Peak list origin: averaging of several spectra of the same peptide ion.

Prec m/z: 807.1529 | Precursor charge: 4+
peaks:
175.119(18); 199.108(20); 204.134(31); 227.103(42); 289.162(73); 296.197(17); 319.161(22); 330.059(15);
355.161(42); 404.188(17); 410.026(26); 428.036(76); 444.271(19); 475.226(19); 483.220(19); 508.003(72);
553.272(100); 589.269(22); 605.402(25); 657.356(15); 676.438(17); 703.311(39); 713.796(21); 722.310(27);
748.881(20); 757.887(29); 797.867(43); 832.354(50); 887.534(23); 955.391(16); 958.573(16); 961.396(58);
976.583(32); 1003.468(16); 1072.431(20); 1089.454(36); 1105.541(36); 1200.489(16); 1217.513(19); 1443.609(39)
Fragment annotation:
ion	m/z
y1	175.119
y2	289.162
internal PVV	296.197
internal PEQ	355.161
y3	404.188
y4	475.226
internal PEQQ	483.220
y5	589.269
y6	703.311
y12-17^2	713.796
y12^2	722.310
y7	832.354
y8	961.396
y9-17	1072.431
y9	1089.454
y10-17	1200.489
y10	1217.513
y12	1443.609
Proposed peptide: RT[Phospho]ELVKVPLPVVAQTAPEQQEENNADNR
Confidence: 0.90
Runners-up: none found
Monoisotopic mass: 3224.5827 Da; Share of listed intensity explained: 44%; Protein match: Ribonuclease E (rne, P21513); Position in protein: 762-789; Taxon: Escherichia coli; Order not shown by the fragments: R1-A16, P17-E18

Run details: The sample was sourced from Escherichia coli. The fragmentation method was HCD.